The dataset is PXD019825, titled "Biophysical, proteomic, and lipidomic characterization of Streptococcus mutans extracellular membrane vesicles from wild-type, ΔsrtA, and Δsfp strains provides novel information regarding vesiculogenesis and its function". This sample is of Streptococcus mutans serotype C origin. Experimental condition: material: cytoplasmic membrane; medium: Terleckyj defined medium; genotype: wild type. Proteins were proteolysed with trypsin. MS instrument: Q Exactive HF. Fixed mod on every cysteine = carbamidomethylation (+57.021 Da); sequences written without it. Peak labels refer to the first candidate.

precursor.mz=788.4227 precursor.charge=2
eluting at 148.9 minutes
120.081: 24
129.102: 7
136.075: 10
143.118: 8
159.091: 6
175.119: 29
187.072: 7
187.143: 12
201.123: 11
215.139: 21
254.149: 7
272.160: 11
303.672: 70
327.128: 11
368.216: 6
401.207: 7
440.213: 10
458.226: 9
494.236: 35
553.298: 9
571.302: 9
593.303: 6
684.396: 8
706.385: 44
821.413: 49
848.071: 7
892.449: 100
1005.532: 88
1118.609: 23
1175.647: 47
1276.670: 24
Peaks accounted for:
y8	892.449
y9	1005.532
y7	821.413
y11	1175.647
y6	706.385
y4	494.236
y1	175.119
immonium F	120.081
y12	1276.670
y10	1118.609
int LT	215.139
int LT-CO	187.143
a3	272.160
b5-H2O	440.213
b5	458.226
b6	571.302
b6-H2O	553.298
b7	684.396
b2	187.072
b4	401.207
y5	593.303
Call: ADLTGLLADLVGFDR (almost certain)
PTMs: none
Precursor mass error: +0.3 ppm
Share of listed intensity explained: 80%
Organism: Streptococcus mutans
Measured neutral mass: 1574.831 Da